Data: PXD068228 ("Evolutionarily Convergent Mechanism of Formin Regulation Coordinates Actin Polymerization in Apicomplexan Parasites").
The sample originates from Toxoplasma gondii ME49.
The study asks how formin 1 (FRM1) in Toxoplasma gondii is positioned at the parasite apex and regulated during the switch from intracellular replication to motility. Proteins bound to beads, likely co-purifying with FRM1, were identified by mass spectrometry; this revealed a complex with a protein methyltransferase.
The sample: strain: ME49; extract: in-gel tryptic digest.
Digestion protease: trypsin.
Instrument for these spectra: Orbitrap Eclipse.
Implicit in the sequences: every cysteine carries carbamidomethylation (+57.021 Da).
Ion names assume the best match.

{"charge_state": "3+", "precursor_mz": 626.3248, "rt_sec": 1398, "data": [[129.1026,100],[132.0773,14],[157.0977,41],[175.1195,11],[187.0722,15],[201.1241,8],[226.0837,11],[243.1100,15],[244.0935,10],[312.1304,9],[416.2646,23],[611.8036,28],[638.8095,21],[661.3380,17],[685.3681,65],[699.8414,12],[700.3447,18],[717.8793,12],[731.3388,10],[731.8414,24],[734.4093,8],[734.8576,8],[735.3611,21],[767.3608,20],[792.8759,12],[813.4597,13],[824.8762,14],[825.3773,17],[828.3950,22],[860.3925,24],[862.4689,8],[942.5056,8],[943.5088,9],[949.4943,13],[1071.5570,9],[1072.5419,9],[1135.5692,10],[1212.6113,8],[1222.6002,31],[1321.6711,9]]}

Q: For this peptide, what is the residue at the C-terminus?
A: Lysine, written K.

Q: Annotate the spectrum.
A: [(129.1026, "y1-H2O"), (226.0837, "b2-NH3"), (243.1100, "b2"), (312.1304, "b3-H2O"), (611.8036, "y13^2+"), (661.3380, "y14^2+"), (717.8793, "y15^2+"), (734.4093, "y7"), (862.4689, "y9"), (949.4943, "y10"), (1072.5419, "b11"), (1135.5692, "y12"), (1222.6002, "y13"), (1321.6711, "y14")]

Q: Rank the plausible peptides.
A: NQSIIVSGESGAGKTEATK [confident]
Apparently also in the isolation window: GVADAGEGM(+15.99)EEKPGDIQR [z=3] - b2 157.0977, y1 175.1195, y3 416.2646, y6 685.3681, y7 813.4597, y8 942.5056, y9 1071.5570